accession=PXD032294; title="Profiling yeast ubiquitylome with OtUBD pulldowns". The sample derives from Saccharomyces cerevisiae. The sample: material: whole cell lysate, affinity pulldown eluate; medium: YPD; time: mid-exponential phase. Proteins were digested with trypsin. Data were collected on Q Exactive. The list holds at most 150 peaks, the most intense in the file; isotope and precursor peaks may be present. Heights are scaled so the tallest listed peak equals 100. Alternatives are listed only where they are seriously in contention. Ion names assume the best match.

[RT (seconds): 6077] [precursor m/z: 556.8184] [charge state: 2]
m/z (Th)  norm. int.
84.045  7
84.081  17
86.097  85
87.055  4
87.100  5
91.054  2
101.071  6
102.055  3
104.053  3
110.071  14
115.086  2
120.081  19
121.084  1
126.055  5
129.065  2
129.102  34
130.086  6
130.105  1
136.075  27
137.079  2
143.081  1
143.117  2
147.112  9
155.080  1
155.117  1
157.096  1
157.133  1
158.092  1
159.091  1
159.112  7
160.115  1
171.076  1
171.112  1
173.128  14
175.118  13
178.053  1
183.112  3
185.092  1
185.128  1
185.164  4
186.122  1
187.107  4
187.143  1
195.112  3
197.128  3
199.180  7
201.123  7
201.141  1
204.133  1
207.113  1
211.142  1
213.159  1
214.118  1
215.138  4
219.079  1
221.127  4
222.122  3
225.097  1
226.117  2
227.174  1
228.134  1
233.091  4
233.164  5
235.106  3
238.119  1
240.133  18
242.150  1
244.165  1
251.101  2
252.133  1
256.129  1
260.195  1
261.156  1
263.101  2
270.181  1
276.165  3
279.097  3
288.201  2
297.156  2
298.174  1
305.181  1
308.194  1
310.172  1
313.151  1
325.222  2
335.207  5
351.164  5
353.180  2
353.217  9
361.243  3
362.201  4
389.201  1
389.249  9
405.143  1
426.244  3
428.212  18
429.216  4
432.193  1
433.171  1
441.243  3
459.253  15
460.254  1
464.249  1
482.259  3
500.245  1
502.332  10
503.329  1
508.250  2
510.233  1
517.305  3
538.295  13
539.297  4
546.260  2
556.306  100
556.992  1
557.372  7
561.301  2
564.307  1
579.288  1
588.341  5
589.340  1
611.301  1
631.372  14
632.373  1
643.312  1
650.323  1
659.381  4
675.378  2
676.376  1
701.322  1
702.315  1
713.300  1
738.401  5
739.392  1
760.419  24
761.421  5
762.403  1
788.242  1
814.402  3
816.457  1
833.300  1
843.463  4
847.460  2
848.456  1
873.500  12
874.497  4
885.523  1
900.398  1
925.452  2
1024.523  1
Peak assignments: y1 (175.118), y2 (276.165), y3 (389.249), y4 (502.332), y5 (631.372), y6 (760.419), y7 (873.500), b2 (240.133), b3 (353.217), b4 (482.259), b5 (611.301), y1-NH3 (158.092), b2-H2O (222.122), b3-H2O (335.207), b4-H2O (464.249), a1 (84.045), a3 (325.222), K-NH3 immonium (84.081), L/I immonium (86.097), Q immonium (101.071), E immonium (102.055), L/I immonium iso1 (87.100), y5 iso1 (632.373), y6 iso1 (761.421), y7 iso1 (874.497)
Assignment: [Gln->pyro-Glu]-QKIEEILTR
Assignment confidence: 0.99
Modified residues: cyclisation to pyroglutamate on the N-terminus
Monoisotopic mass: 1111.6237 Da
Mass error: -1.3 ppm
Cleavages seen: 7 of 8
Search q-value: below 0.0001
From protein: SWI5-dependent HO expression protein 4 (SHE4, P51534)
Protein positions: 69-77
Taxon: Saccharomyces cerevisiae